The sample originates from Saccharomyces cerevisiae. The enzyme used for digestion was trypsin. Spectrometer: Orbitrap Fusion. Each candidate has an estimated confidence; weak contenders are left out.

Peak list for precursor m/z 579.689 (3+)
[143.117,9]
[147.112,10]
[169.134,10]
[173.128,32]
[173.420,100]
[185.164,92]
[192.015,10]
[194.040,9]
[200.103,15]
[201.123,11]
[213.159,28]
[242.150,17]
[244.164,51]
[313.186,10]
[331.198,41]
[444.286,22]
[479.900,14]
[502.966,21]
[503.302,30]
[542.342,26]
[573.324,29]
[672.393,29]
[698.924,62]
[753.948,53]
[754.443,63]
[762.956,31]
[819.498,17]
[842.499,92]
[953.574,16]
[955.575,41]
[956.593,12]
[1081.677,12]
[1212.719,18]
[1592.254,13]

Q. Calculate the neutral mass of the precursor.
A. 1736.045 Da, i.e. (m/z − 1.00728) × 3.

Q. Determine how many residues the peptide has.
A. It has 16 residues.

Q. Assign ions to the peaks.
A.
- 147.112: y1
- 244.164: y2
- 331.198: y3
- 444.286: y4
- 573.324: y5
- 672.393: y6
- 842.499: y8
- 955.575: y9
- 542.342: y10++
- 1212.719: y11
- 698.924: y13++
- 762.956: y14++
- 819.498: y15++
- 213.159: b2
- 313.186: y3-H2O
- 753.948: y14-H2O++
- 754.443: y14-NH3++
- 185.164: a2
- 173.128: int(IS-CO)
- 200.103: int(QA)
- 201.123: int(IS)
- 242.150: int(LQ)

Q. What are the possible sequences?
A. VLQALEKIGIVEISPK (near certain)